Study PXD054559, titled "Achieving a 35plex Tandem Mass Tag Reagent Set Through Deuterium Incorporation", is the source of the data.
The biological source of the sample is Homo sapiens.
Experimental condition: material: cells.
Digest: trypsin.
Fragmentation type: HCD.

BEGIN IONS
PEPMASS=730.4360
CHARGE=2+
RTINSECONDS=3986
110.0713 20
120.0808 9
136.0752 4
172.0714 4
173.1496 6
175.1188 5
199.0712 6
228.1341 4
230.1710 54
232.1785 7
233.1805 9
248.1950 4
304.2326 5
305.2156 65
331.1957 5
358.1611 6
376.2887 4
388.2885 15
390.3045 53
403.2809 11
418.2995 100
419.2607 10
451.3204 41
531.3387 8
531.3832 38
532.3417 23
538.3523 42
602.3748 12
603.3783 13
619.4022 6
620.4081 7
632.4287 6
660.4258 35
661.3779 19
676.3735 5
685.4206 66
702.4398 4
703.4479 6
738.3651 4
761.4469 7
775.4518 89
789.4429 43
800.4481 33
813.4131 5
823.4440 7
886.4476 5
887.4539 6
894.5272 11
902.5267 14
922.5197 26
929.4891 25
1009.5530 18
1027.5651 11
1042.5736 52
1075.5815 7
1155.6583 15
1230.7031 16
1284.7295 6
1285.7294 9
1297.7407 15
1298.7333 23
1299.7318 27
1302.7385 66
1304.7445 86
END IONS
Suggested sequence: (+304.21)-ILEDFSK(+304.21)
Probability: 99%
Next best: none
PTMs: a TMTpro tag on the N-terminus and a TMTpro tag on K7; Calculated mass: 1458.8579 Da; Precursor error: -0.3 ppm; Bonds covered: 6 of 6; Protein match: Superkiller complex protein 2 (SKIC2, Q15477); Protein positions: 940-946; Protein's organism: Homo sapiens; Precursor neutral mass: 1458.857 Da; Order not fixed by the main ion series: none
Peak assignments:
ion	m/z
immonium F	120.0808
tag ion	305.2156
internal LED	358.1611
a1	390.3045
b1	418.2995
y1	451.3204
b2	531.3832
y2	538.3523
a3	632.4287
b3	660.4258
y3	685.4206
b4	775.4518
y4	800.4481
a5	894.5272
b5	922.5197
y5	929.4891
b6	1009.5530
y6	1042.5736